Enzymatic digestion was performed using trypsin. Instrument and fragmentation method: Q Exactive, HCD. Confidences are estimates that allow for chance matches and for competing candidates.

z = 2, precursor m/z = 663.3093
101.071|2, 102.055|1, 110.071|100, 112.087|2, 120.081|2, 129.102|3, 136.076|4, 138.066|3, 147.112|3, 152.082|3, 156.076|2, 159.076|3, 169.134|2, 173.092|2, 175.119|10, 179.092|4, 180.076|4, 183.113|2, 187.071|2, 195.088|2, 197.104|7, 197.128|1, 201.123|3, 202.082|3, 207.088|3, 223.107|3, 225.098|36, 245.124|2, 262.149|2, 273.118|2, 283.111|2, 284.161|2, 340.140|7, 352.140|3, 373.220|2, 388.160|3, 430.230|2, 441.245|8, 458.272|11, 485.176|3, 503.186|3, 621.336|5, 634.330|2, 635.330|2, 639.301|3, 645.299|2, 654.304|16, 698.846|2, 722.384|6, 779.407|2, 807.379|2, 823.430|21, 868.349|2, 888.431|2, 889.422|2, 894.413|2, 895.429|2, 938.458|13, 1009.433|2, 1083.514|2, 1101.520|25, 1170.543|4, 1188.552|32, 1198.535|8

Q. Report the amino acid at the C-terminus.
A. Arginine, written R.

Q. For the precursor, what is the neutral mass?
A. 1324.604 Da. Working: subtract the proton mass 1.00728 from the m/z, then multiply by 2.

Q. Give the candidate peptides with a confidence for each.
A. HSYDTTYPVSR
Posterior probability: 99%

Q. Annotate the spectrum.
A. 175.119: y1+; 262.149: y2+; 458.272: y4+; 621.336: y5+; 722.384: y6+; 823.430: y7+; 938.458: y8+; 1101.520: y9+; 1188.552: y10+; 225.098: b2+; 388.160: b3+; 503.186: b4+; 868.349: b7+; 245.124: y2-NH3+; 441.245: y4-NH3+; 1083.514: y9-H2O+; 1170.543: y10-H2O+; 207.088: b2-H2O+; 485.176: b4-H2O+; 197.104: a2+; 654.304: precursor-H2O++; 169.134: int. PV-CO; 197.128: int. PV; 284.161: int. PVS; 110.071: imm(H); 112.087: imm(R-NH3); 136.076: imm(Y)

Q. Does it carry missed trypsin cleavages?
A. There are none.

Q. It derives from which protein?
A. Proteasome subunit alpha type-1 (Prosalpha6, P12881), residues 97 to 107.

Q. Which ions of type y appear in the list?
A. y1, y2, y4, y5, y6, y7, y8, y9 and y10.